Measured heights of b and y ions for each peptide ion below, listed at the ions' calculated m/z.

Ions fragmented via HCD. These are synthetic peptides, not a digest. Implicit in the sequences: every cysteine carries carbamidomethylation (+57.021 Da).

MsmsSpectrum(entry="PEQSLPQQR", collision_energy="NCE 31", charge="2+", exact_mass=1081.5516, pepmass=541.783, peak_mz=[175.119, 227.103, 264.648, 303.178, 355.161, 428.735, 431.236, 442.193, 528.289, 555.277, 641.373, 728.405, 856.464, 985.506], int=[4, 38, 6, 3, 24, 2, 3, 9, 100, 5, 16, 48, 59, 27], ion=["y_1", "b_2", "y_4(2+)", "y_2", "b_3", "y_7(2+)", "y_3", "b_4", "y_4", "b_5", "y_5", "y_6", "y_7", "y_8"])

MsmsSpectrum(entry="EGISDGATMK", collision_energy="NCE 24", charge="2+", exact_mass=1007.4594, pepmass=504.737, peak_mz=[147.113, 187.071, 278.153, 300.155, 355.163, 379.201, 411.705, 450.238, 507.260, 622.286, 709.319, 822.403, 879.424], int=[9, 11, 8, 5, 8, 11, 8, 4, 43, 43, 100, 7, 4], ion=["y_1", "b_2", "y_2", "b_3", "y_7(2+)", "y_3", "y_8(2+)", "y_4", "y_5", "y_6", "y_7", "y_8", "y_9"])

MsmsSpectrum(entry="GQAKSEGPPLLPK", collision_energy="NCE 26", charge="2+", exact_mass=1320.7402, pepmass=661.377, peak_mz=[147.113, 186.087, 244.166, 257.124, 357.250, 378.188, 385.219, 426.714, 472.251, 483.256, 533.319, 539.798, 567.386, 568.837, 601.294, 658.315, 664.439, 721.461, 850.503, 937.535, 965.505, 1065.630, 1078.589, 1136.667], int=[7, 16, 100, 12, 10, 1, 5, 8, 3, 5, 15, 5, 2, 25, 11, 8, 12, 19, 11, 43, 17, 7, 71, 8], ion=["y_1", "b_2", "y_2", "b_3", "y_3", "b_8(2+)", "b_4", "b_9(2+)", "b_5", "b_10(2+)", "y_10(2+)", "b_11(2+)", "y_5", "y_11(2+)", "b_6", "b_7", "y_6", "y_7", "y_8", "y_9", "b_10", "y_10", "b_11", "y_11"])

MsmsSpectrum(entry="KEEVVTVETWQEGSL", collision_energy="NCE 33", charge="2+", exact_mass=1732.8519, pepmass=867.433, peak_mz=[132.102, 219.134, 258.145, 276.155, 387.187, 405.198, 486.256, 508.269, 533.257, 585.324, 686.372, 719.336, 785.440, 914.483, 1015.531, 1201.610], int=[57, 91, 64, 15, 50, 22, 61, 10, 35, 100, 50, 11, 68, 45, 54, 15], ion=["y_1", "y_2", "b_2", "y_3", "b_3", "y_4", "b_4", "b_9(2+)", "y_5", "b_5", "b_6", "y_6", "b_7", "b_8", "b_9", "b_10"])

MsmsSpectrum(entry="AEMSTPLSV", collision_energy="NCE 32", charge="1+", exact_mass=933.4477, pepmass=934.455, peak_mz=[201.087, 205.118, 318.202, 332.127, 415.255, 419.159, 516.303, 520.207, 617.260], int=[52, 20, 11, 14, 100, 4, 8, 4, 2], ion=["b_2", "y_2", "y_3", "b_3", "y_4", "b_4", "y_5", "b_5", "b_6"])

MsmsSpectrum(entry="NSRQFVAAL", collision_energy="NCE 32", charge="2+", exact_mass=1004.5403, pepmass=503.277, peak_mz=[132.102, 203.139, 243.625, 274.176, 317.159, 358.183, 366.693, 402.212, 486.242, 633.310, 732.379, 803.416, 874.453, 891.505], int=[54, 49, 2, 4, 9, 16, 9, 3, 11, 57, 63, 100, 40, 1], ion=["y_1", "y_2", "b_4(2+)", "y_3", "b_5(2+)", "b_3", "b_6(2+)", "b_7(2+)", "b_4", "b_5", "b_6", "b_7", "b_8", "y_8"])

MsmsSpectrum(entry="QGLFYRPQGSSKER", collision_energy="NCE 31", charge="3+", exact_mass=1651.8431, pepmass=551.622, peak_mz=[175.119, 186.087, 260.148, 299.171, 304.162, 332.175, 432.257, 444.730, 446.240, 519.289, 522.781, 604.313, 606.321, 663.342, 677.847, 734.389, 739.873, 762.900, 791.401, 888.453], int=[10, 7, 1, 8, 1, 1, 2, 7, 2, 4, 31, 100, 2, 9, 98, 32, 1, 27, 1, 9], ion=["y_1", "b_2", "y_4(2+)", "b_3", "y_2", "y_6(2+)", "y_3", "y_8(2+)", "b_4", "y_4", "y_9(2+)", "y_10(2+)", "y_5", "y_6", "y_11(2+)", "y_12(2+)", "b_13(2+)", "y_13(2+)", "y_7", "y_8"])

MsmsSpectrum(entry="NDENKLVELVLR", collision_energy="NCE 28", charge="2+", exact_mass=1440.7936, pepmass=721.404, peak_mz=[175.119, 230.077, 288.203, 359.120, 387.271, 473.163, 485.326, 500.355, 528.272, 542.348, 601.258, 606.869, 629.398, 664.383, 714.342, 728.466, 813.410, 841.551, 942.453, 969.646, 1055.537, 1083.688, 1154.605, 1212.731], int=[21, 35, 17, 31, 17, 23, 6, 31, 1, 26, 14, 47, 61, 28, 32, 99, 14, 100, 7, 23, 4, 22, 4, 6], ion=["y_1", "b_2", "y_2", "b_3", "y_3", "b_4", "y_8(2+)", "y_4", "b_9(2+)", "y_9(2+)", "b_5", "y_10(2+)", "y_5", "y_11(2+)", "b_6", "y_6", "b_7", "y_7", "b_8", "y_8", "b_9", "y_9", "b_10", "y_10"])

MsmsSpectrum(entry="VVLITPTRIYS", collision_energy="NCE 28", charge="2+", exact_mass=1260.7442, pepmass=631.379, peak_mz=[199.144, 269.113, 312.228, 368.703, 419.227, 425.312, 440.784, 526.360, 532.311, 538.298, 639.346, 736.399, 837.446, 880.561, 950.531, 993.646, 1063.615, 1162.683], int=[76, 6, 75, 6, 13, 14, 2, 8, 4, 1, 2, 79, 100, 1, 44, 5, 41, 2], ion=["b_2", "y_2", "b_3", "y_6(2+)", "y_7(2+)", "b_4", "b_8(2+)", "b_5", "y_9(2+)", "y_4", "y_5", "y_6", "y_7", "b_8", "y_8", "b_9", "y_9", "y_10"])

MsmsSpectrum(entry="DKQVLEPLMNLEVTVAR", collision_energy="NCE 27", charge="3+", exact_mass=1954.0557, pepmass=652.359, peak_mz=[175.119, 244.129, 246.156, 345.224, 405.721, 446.272, 451.259, 462.263, 471.256, 516.779, 527.784, 545.341, 584.340, 584.805, 621.847, 641.347, 674.383, 686.369, 705.869, 713.383, 787.467, 810.436, 901.510, 923.520, 1032.551, 1054.560, 1168.603], int=[12, 4, 8, 13, 15, 42, 4, 4, 14, 9, 5, 76, 22, 9, 43, 22, 100, 8, 4, 42, 25, 3, 45, 38, 17, 17, 16], ion=["y_1", "b_2", "y_2", "y_3", "b_7(2+)", "y_4", "y_8(2+)", "b_8(2+)", "b_4", "y_9(2+)", "b_9(2+)", "y_5", "b_5", "b_10(2+)", "y_11(2+)", "b_11(2+)", "y_6", "y_12(2+)", "b_12(2+)", "b_6", "y_7", "b_7", "y_8", "b_8", "y_9", "b_9", "b_10"])